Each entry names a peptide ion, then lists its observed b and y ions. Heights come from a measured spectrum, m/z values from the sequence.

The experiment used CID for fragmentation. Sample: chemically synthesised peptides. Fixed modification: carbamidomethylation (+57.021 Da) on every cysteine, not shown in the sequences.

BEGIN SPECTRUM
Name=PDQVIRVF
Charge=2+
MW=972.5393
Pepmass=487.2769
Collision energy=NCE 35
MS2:
{166.086, 13} y1
{213.087, 35} b2
{265.155, 10} y2
{341.146, 55} b3
{355.203, 63} b6²⁺
{381.237, 6} y6²⁺
{404.737, 80} b7²⁺
{421.256, 54} y3
{438.751, 2} y7²⁺
{440.214, 38} b4
{534.340, 100} y4
{553.298, 11} b5
{633.408, 69} y5
{709.399, 23} b6
{761.467, 69} y6
{808.468, 14} b7
{876.494, 25} y7
END SPECTRUM

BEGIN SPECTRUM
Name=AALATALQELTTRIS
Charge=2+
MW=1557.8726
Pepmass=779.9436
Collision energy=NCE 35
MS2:
{375.235, 2} y3
{476.283, 2} y4
{577.330, 4} y5
{612.372, 1} b7
{670.880, 100} b13²⁺
{727.422, 32} b14²⁺
{869.473, 1} b9
{982.557, 9} b10
{1083.604, 6} b11
{1340.753, 10} b13
END SPECTRUM

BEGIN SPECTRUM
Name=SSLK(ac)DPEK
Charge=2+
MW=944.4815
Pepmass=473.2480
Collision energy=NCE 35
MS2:
{147.113, 6} y1
{175.071, 9} b2
{288.155, 4} b3
{373.208, 50} y3
{386.216, 100} y6²⁺
{400.195, 1} b7²⁺
{429.732, 12} y7²⁺
{458.261, 23} b4
{488.235, 37} y4
{573.288, 28} b5
{658.341, 72} y5
{771.425, 49} y6
{799.383, 8} b7
{858.457, 1} y7
END SPECTRUM

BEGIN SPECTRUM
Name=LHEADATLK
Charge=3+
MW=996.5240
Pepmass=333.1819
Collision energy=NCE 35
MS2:
{130.602, 4} y2²⁺
{147.113, 6} y1
{181.126, 9} y3²⁺
{216.644, 16} y4²⁺
{226.119, 8} b4²⁺
{251.150, 8} b2
{260.197, 56} y2
{274.158, 8} y5²⁺
{283.632, 59} b5²⁺
{319.151, 39} b6²⁺
{361.245, 100} y3
{369.674, 10} b7²⁺
{380.193, 4} b3
{426.217, 4} b8²⁺
{432.282, 31} y4
{442.727, 5} y8²⁺
{451.230, 10} b4
{547.309, 5} y5
{566.257, 19} b5
{637.294, 7} b6
END SPECTRUM

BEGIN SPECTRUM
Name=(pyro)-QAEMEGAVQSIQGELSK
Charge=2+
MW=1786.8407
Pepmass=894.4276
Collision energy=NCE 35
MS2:
{312.119, 6} b3
{347.229, 13} y3
{443.159, 12} b4
{476.271, 6} y4
{495.267, 2} y9²⁺
{533.293, 35} y5
{544.801, 3} y10²⁺
{572.202, 17} b5
{580.320, 3} y11²⁺
{608.830, 3} y12²⁺
{629.224, 29} b6
{661.352, 40} y6
{673.352, 12} y13²⁺
{700.261, 89} b7
{738.872, 23} y14²⁺
{774.436, 20} y7
{799.329, 71} b8
{803.393, 13} y15²⁺
{838.912, 9} y16²⁺
{861.468, 100} y8
{927.388, 11} b9
{989.526, 86} y9
{1014.420, 17} b10
{1088.595, 49} y10
{1127.504, 13} b11
{1159.632, 8} y11
{1216.653, 31} y12
{1255.562, 5} b12
{1312.584, 8} b13
{1345.696, 6} y13
{1441.626, 14} b14
{1476.736, 2} y14
{1554.710, 10} b15
{1641.742, 9} b16
END SPECTRUM

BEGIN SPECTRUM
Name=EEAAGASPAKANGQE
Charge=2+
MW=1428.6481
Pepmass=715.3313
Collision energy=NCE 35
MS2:
{259.092, 3} b2
{276.119, 2} y2
{330.130, 5} b3
{333.140, 2} y3
{359.180, 1} y7²⁺
{401.167, 5} b4
{447.183, 2} y4
{451.222, 1} y9²⁺
{515.252, 2} y11²⁺
{529.225, 7} b6
{549.265, 2} b12²⁺
{550.770, 3} y12²⁺
{577.775, 6} b13²⁺
{586.289, 17} y13²⁺
{616.257, 9} b7
{641.805, 100} b14²⁺
{646.315, 3} y6
{650.810, 12} y14²⁺
{814.405, 9} y8
{901.437, 9} y9
{983.479, 9} b11
{1029.496, 12} y11
{1097.522, 13} b12
{1100.533, 4} y12
{1154.544, 9} b13
{1282.602, 3} b14
END SPECTRUM

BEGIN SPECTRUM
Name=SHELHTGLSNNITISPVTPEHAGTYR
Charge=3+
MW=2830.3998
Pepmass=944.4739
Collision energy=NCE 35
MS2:
{353.169, 3} b6²⁺
{354.141, 9} b3
{417.199, 2} y7²⁺
{438.222, 1} b8²⁺
{439.230, 3} y3
{465.725, 7} y8²⁺
{467.225, 11} b4
{481.738, 3} b9²⁺
{496.251, 9} y4
{516.249, 16} y9²⁺
{538.760, 3} b10²⁺
{565.783, 3} y10²⁺
{567.289, 9} y5
{595.781, 31} b11²⁺
{604.284, 11} b5
{614.309, 34} y11²⁺
{652.323, 25} b12²⁺
{657.826, 31} y12²⁺
{702.847, 15} b13²⁺
{704.347, 12} y6
{705.331, 18} b6
{714.367, 10} y13²⁺
{759.389, 15} b14²⁺
{762.353, 3} b7
{764.891, 14} y14²⁺
{802.905, 80} b15²⁺
{821.433, 7} y15²⁺
{833.390, 5} y7
{851.431, 10} b16²⁺
{875.437, 10} b8
{878.455, 8} y16²⁺
{900.966, 12} b17²⁺
{930.443, 76} y8
{935.476, 31} y17²⁺
{962.469, 2} b9
{978.992, 12} y18²⁺
{1031.490, 26} y9
{1035.534, 1} y19²⁺
{1064.537, 26} b20²⁺
{1076.512, 3} b10
{1114.569, 22} y21²⁺
{1130.559, 12} y10
{1133.067, 1} b21²⁺
{1168.585, 9} b22²⁺
{1183.098, 40} y22²⁺
{1190.555, 7} b11
{1227.612, 100} y11
{1239.640, 13} y23²⁺
{1247.620, 1} b24²⁺
{1303.639, 16} b12
{1314.644, 57} y12
{1329.151, 3} b25²⁺
{1404.687, 6} b13
{1427.728, 12} y13
{1517.771, 8} b14
{1528.775, 14} y14
{1604.803, 10} b15
{1800.924, 2} b17
END SPECTRUM